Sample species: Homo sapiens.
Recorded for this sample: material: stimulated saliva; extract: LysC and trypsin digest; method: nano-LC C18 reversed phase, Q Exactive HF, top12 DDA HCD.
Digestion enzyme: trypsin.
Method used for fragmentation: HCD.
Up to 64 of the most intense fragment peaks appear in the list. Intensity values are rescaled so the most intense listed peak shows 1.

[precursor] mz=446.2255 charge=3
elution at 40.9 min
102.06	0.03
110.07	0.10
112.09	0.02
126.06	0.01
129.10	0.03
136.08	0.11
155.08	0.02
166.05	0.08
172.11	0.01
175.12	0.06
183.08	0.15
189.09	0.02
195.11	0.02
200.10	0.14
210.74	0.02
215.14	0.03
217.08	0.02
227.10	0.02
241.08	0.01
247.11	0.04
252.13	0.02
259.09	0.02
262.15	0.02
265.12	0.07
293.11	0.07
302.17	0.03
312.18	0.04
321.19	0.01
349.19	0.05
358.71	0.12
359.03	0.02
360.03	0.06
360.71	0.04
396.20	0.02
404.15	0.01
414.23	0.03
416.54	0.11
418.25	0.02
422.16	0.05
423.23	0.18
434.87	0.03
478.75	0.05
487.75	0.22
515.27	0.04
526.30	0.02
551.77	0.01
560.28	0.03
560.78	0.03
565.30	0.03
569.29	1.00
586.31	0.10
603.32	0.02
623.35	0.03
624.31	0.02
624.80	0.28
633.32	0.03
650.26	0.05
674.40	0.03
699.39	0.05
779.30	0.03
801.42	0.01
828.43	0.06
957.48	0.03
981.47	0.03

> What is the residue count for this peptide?
Peptide length = 11 residues.

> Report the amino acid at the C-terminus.
R, arginine.

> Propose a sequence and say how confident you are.
* AQYEEIANRSR: 99%

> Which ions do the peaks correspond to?
569.29 [y9++], 624.80 [y10-NH3++], 487.75 [y8++], 423.23 [y7++], 183.08 [b2-NH3], 200.10 [b2], 358.71 [y6++], 136.08 [imm(Y)], 586.31 [y5-NH3], 293.11 [YE internal], 265.12 [YE-CO internal], 175.12 [y1], 828.43 [y7-NH3], 478.75 [y8-H2O++], 699.39 [y6-NH3], 422.16 [YEE internal], 515.27 [y4-NH3], 957.48 [y8-NH3], 633.32 [y10++], 302.17 [y5++], 560.78 [y9-NH3++], 102.06 [imm(E)], 560.28 [y9-H2O++], 414.23 [y7-H2O++], 262.15 [y2], 259.09 [EE internal], 112.09 [imm(R-NH3)], 624.31 [y10-H2O++], 172.11 [a2], 241.08 [EE-H2O internal], 404.15 [YEE-H2O internal]

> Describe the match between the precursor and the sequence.
Expected m/z 446.2250; deviation +1.2 ppm.

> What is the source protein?
Keratin, type II cytoskeletal 5 (KRT5, P13647), residues 344 to 354.

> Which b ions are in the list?
b2.